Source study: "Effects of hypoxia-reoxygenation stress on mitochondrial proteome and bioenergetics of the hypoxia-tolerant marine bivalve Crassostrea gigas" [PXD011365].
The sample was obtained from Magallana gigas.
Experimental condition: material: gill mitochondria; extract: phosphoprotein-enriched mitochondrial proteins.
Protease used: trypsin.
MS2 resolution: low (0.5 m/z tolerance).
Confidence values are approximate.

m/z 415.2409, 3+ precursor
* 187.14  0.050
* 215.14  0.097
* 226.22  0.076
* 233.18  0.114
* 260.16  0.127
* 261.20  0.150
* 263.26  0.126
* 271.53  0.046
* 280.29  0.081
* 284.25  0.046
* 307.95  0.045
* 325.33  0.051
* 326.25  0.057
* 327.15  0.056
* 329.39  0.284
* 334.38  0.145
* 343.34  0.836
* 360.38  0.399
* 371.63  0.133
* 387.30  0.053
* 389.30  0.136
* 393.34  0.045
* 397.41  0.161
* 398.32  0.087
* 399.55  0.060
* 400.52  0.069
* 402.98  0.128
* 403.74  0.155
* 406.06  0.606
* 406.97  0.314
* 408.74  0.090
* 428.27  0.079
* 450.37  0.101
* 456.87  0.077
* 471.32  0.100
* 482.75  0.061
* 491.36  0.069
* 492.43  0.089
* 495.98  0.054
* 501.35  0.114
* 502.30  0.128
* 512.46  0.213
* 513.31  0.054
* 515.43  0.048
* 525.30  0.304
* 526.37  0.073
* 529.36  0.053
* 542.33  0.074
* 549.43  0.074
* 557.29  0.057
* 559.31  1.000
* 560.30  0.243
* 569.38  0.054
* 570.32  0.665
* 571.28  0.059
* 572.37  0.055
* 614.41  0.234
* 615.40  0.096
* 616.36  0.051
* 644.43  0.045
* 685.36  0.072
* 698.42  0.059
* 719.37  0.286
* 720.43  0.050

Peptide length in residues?
Its length is 11 residues.

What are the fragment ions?
559.31 y5+
343.34 b6++
360.38 y6++
525.30 b5+
719.37 y6+
560.30 y5+ M+1
334.38 b6-H2O++
389.30 y3+
371.63 b7++
502.30 y4+
260.16 y2+
263.26 b5++
280.29 y5++
428.27 b8++
226.22 b2+
526.37 b5+ M+1
685.36 b6+
720.43 y6+ M+1

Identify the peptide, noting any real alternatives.
KPSVLC(+57.02)GIELK (near certain, 99%)

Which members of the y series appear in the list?
y2, y3, y4, y5 and y6.

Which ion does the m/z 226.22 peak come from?
m/z 226.22 corresponds to b2+, i.e. the first 2 residues (KP), charge 1+.

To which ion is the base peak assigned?
m/z 559.31 is labelled y5+, which refers to the last 5 residues (GIELK), charge 1+.